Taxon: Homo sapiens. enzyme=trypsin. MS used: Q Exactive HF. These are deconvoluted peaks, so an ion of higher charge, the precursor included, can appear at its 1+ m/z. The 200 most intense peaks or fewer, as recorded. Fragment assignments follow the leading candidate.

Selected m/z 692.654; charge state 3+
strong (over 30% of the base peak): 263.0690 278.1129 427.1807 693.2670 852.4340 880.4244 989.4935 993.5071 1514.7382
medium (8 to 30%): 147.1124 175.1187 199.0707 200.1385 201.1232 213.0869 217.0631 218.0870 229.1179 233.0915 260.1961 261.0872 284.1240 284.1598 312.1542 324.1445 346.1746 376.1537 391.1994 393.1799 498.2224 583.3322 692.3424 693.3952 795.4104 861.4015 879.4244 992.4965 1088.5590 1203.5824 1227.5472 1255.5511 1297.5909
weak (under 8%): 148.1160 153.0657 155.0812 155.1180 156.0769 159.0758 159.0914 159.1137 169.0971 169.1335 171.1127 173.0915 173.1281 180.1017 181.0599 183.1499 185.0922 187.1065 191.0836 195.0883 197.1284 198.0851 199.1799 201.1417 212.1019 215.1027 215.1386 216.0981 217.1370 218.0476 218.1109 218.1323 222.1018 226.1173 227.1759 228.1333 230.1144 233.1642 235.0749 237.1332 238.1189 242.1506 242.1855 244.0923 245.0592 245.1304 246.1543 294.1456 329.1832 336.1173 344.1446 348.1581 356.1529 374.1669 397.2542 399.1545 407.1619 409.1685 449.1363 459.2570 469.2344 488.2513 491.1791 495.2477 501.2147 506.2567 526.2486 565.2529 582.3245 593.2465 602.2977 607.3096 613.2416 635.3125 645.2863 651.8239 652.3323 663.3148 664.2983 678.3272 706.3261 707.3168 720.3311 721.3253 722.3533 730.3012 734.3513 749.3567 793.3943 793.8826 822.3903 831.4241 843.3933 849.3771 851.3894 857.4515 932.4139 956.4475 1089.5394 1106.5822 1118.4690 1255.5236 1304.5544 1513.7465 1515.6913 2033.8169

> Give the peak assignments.
y1: 147.1124
y2: 260.1961
y3: 397.2542
y4: 583.3322
y6: 795.4104
y7: 852.4340
y8: 989.4935
y8 2+: 495.2477
y9: 1088.5590
y10: 1203.5824
y10 2+: 602.2977
y13: 1514.7382
y14 2+: 793.3943
b2: 263.0690
b3: 376.1537
b4: 491.1791
y2-H2O: 242.1855
y13-NH3 2+: 749.3567
y17-NH3 2+: 956.4475
b2-CH4SO: 199.0707
b2-H2O: 245.0592
b3-CH4SO: 312.1542
b4-CH4SO: 427.1807
a2: 235.0749
a3: 348.1581
internal DAP: 284.1240
internal DID: 344.1446
internal PDVDV: 526.2486
immonium W: 159.0914
y1 13C: 148.1160

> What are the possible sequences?
M[Oxidation]DIDAPDVDVHGPDWHLK
Confidence: confident

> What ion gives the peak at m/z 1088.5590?
The signal at m/z 1088.5590 corresponds to y9, namely the last 9 residues (VHGPDWHLK), charge 1+.